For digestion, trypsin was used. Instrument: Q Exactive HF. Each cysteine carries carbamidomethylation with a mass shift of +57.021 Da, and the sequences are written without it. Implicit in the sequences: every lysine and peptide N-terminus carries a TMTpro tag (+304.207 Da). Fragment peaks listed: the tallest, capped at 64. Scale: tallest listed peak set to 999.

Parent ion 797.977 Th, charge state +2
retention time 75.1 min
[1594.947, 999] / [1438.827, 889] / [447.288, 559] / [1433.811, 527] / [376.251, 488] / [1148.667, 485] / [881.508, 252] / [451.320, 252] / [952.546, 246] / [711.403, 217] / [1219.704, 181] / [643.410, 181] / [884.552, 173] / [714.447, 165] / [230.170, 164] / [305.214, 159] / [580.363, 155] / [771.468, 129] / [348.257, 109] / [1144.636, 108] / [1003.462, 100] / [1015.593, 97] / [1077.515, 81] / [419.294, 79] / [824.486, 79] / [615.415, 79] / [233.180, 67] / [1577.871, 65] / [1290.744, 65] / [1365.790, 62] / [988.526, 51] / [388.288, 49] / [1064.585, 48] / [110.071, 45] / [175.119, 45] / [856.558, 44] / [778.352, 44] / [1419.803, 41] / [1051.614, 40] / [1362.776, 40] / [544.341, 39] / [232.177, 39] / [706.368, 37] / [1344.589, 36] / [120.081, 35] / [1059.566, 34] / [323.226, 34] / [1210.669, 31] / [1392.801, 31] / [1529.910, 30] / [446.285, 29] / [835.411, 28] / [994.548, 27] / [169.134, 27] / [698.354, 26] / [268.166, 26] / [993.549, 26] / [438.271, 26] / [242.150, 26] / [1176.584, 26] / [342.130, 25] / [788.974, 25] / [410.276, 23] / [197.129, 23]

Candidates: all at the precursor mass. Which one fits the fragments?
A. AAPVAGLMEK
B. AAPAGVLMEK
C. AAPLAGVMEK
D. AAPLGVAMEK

A, sequence AAPVAGLMEK. A count of matched b and y ions gives 18 for A, 14 for B, 12 for C and 14 for D.

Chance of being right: 99%
Peak identities: y1 +K (451.320), y2 +E (580.363), y3 +M (711.403), y4 +L (824.486), y5 +G (881.508), y6 +A (952.546), y7 +V (1051.614), y8 +P (1148.667), y9 +A (1219.704), b1 +A (376.251), b2 +A (447.288), b3 +P (544.341), b4 +V (643.410), b5 +A (714.447), b6 +G (771.468), b7 +L (884.552), b8 +M (1015.593), b9 +E (1144.636), a1 (348.257), a2 (419.294), a4 (615.415), a7 (856.558), precursor-H2O++ (788.974), precursor (1594.947), internal PV-CO (169.134), internal PV (197.129), internal AGL (242.150), internal APV (268.166), internal PVAGL (438.271), whole tag (305.214)